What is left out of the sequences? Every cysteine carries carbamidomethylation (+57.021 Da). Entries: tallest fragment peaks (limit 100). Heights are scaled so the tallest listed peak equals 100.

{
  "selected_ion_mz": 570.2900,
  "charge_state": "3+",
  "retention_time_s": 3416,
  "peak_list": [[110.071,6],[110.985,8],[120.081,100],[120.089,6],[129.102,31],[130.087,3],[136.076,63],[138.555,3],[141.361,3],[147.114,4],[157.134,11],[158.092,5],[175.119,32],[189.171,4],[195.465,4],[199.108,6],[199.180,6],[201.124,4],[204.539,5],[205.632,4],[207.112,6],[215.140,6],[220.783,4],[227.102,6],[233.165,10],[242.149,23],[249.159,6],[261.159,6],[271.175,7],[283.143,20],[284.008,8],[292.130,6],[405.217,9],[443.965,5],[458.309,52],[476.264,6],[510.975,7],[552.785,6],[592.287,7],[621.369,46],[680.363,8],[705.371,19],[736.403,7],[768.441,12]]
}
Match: LQYFMEQFYGIIR selected as M+1 - good
PTMs: none; Theoretical neutral mass: 1706.8490 Da; Explained intensity: 59%; Bond coverage: 6 of 12; From protein: DNA-dependent protein kinase catalytic subunit (PRKDC, P78527); Position in protein: 338-350; Protein's organism: Homo sapiens; Measured neutral mass: 1707.848 Da (M+1 peak); Order not fixed by the main ion series: L1-Q2, F4-Q7, G10-I12
Ions assigned: 175.12 y1+, 458.31 y4+, 621.37 y5+, 768.44 y6+, 242.15 b2+, 405.22 b3+, 158.09 y1-NH3+, 271.18 y2-NH3+, 292.13 QY internal, 120.08 imm. F, 136.08 imm. Y

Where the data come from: Sample from Homo sapiens. The digesting enzyme was trypsin. Ions fragmented via HCD.